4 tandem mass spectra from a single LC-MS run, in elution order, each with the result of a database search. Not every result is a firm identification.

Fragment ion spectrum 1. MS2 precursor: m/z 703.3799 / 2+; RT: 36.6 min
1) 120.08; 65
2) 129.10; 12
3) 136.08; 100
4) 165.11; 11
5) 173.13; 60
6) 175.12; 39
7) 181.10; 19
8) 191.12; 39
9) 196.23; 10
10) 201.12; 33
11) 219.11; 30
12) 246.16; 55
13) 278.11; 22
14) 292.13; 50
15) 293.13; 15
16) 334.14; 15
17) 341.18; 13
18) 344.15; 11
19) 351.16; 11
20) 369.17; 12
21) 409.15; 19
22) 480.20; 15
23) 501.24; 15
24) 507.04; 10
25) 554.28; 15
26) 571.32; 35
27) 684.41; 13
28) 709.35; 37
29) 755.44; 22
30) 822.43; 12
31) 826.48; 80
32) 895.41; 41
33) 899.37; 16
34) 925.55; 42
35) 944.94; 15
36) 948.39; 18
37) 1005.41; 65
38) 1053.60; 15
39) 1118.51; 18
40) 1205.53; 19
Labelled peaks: immonium Y = 136.08, y1 = 175.12, y2 = 246.16, internal-YQ = 292.13, b3-H2O = 334.14, y3-NH3 = 344.15, b4 = 480.20, y5 = 571.32, y6 = 684.41, y7 = 755.44, y8 = 826.48, y9 = 925.55, y10 = 1053.60
Plausible peptides:
1. STYQVAALPLDAR at M+1 - almost certain, 99%

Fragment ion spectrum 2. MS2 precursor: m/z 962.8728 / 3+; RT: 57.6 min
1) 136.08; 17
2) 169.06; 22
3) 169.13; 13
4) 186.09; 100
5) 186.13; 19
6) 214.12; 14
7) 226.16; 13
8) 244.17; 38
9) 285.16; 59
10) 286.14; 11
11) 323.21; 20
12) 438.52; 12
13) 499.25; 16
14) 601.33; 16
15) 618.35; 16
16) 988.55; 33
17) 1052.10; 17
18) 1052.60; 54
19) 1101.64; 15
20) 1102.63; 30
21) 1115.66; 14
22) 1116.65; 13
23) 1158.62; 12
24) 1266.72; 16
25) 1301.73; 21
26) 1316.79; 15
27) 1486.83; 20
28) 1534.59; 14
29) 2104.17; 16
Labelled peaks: b2-NH3 = 169.06, b2 = 186.09, internal-NV-CO = 186.13, internal-NV = 214.12, y2-H2O = 226.16, y2 = 244.17, b3 = 285.16, internal-VAD = 286.14, y9 = 988.55, y21²⁺ = 1052.10, y21²⁺+i = 1052.60, y10 = 1101.64
Plausible peptides:
1. ANVADVNVPVVGGHAGITILPLFSQATPK at M+1 - about even, 55%
2. another sequence or form - about even, 45%

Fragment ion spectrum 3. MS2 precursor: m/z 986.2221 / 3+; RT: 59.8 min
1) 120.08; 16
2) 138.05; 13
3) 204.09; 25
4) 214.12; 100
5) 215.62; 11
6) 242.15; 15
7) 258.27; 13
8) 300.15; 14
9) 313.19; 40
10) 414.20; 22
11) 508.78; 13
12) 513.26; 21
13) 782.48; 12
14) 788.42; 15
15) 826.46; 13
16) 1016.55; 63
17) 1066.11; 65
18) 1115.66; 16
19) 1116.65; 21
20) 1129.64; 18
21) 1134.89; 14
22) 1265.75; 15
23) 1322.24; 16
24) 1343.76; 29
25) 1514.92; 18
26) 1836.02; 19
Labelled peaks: immonium F = 120.08, b2 = 214.12, internal-AGI = 242.15, internal-VAE = 300.15, b3 = 313.19, y9²⁺ = 508.78, b5 = 513.26, y7-H2O = 788.42, y9 = 1016.55, y21²⁺ = 1066.11, y22²⁺ = 1115.66, y10 = 1129.64, y26²⁺ = 1322.24, y12 = 1343.76, y18 = 1836.02
Plausible peptides:
1. VNVAEVNVPVVGGHAGITILPLFSQATPR at M+1 - highly likely, 90%

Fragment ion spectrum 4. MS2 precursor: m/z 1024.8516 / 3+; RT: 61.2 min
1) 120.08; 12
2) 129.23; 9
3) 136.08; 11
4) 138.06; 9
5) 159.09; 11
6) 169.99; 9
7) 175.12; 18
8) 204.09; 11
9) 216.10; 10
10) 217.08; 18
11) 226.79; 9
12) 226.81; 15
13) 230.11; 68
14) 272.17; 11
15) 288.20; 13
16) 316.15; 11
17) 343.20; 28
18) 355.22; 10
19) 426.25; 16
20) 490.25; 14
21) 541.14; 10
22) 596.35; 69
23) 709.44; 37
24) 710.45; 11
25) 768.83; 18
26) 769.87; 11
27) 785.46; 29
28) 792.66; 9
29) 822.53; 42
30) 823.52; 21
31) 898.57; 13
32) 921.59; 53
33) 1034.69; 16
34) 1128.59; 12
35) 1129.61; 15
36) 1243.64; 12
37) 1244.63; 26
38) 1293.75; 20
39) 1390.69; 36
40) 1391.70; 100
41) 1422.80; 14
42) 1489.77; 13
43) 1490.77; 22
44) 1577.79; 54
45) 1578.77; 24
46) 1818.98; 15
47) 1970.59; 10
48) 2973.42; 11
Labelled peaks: immonium F = 120.08, y1 = 175.12, b2 = 217.08, y2 = 272.17, b3 = 316.15, y7²⁺ = 355.22, y6 = 596.35, y7 = 709.44, y8 = 822.53, y9 = 921.59, y10 = 1034.69, y13 = 1293.75, y14 = 1422.80
Plausible peptides:
1. SEVAGFM(ox)GEDQLGQALEGSDIVIIPAGVPR at M+1 - highly likely, 90%

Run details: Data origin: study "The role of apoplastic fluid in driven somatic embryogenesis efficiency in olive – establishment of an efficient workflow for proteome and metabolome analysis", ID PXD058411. The origin of the sample is Olea europaea subsp. europaea. The study develops a workflow to analyse proteins and metabolites secreted by olive embryogenic cultures into their liquid conditioned medium, to explore factors affecting somatic embryogenesis competence. Secreted proteins were concentrated by lyophilization, precipitated, and identified by LC-MS/MS, while metabolites were profiled by NMR against fresh control medium. Conditioned medium centrifuged, filtered (0.45/0.22 µm), lyophilized, TCA/acetone precipitated (or loaded directly), S-Trap trypsin digestion, C18 StageTip cleanup; nanoLC on 50 cm C18, 90 min gradient, Orbitrap Exploris 240 positive DDA top20 HCD. The sample: strain: cultivar Galega vulgar, embryogenic line; material: conditioned culture medium (secretome). The peptides come from proteins digested with trypsin. Acquired on Orbitrap Exploris 240.